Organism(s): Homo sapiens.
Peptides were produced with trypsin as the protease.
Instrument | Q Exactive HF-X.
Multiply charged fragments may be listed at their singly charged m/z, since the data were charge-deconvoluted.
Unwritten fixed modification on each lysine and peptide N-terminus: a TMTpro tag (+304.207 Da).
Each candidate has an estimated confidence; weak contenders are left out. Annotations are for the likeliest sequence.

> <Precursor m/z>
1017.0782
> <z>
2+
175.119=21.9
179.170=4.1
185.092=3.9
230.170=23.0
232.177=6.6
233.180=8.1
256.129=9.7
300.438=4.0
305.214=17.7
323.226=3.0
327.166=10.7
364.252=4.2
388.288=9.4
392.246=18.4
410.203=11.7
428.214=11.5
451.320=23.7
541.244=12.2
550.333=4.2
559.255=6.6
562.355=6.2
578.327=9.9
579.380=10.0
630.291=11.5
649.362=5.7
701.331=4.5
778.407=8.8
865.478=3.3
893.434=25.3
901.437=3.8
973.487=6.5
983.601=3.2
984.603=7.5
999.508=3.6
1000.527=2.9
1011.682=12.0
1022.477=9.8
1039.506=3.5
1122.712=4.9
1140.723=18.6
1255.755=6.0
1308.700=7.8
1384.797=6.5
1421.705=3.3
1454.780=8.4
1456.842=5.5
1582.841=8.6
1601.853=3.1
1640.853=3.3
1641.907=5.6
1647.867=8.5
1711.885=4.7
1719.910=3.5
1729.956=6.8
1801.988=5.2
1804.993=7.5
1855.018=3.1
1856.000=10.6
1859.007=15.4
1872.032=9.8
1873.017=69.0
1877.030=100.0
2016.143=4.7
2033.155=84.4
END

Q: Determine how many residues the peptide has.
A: 9 residues long.

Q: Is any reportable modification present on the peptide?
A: No, none.

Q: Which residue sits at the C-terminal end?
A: Lysine [K].

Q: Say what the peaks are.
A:
  451.320 y1 +K
  579.380 y2 +Q
  1011.682 y3 +K
  1140.723 y4 +E
  1255.755 y5 +D
  1384.797 y6 +E
  1641.907 y8 +WA
  392.246 b1 +S
  578.327 b2 +W
  649.362 b3 +A
  778.407 b4 +E
  893.434 b5 +D
  1022.477 b6 +E
  1454.780 b7 +K
  1582.841 b8 +Q
  562.355 y2-NH3
  1122.712 y4-H2O
  364.252 a1
  550.333 a2
  2033.155 precursor
  305.214 cleaved tag

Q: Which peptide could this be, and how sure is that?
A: SWAEDEKQK, near certain, 99%

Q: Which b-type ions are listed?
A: b1, b2, b3, b4, b5, b6, b7 and b8.

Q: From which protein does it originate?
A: Laminin subunit beta-2 (LAMB2, P55268), residues 1595 to 1603.

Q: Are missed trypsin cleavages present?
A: Cleavage was missed after K7, for a total of 1.